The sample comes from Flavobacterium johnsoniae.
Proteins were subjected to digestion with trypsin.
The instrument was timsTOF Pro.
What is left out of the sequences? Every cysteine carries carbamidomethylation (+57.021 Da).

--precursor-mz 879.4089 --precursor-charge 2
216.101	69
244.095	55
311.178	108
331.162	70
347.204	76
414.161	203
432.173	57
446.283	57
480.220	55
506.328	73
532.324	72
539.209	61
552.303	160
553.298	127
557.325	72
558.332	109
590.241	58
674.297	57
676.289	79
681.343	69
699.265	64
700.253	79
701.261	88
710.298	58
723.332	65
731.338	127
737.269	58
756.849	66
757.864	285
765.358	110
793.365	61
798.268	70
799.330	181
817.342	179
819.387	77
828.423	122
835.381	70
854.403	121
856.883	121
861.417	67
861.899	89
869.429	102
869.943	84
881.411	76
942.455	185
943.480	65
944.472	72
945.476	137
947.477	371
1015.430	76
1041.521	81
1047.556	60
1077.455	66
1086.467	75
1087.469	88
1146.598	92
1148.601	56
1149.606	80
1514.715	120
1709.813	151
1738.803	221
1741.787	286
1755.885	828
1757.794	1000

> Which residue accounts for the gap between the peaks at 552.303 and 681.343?
It works out to 129.040, which fits glutamate (E) (residue mass 129.043).

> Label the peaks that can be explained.
precursor = 1757.79, y13 2+ = 757.86, b4-H2O = 414.16, y7 = 942.46, b8-NH3 = 799.33, y4 = 552.30, y6 = 828.42, y13 = 1514.72, y8 = 1041.52, b7-NH3 = 700.25, a2 = 216.10, y5 = 681.34, b10 = 1077.46, b7-H2O = 699.27, b4 = 432.17, b2 = 244.10

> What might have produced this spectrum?
NESTGNNVNFELEYK
Confidence: 0.99

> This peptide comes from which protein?
Outer membrane receptor proteins, mostly Fe transport (SAMN05444388_113112, A0A1M5UEQ7), residues 371 to 385.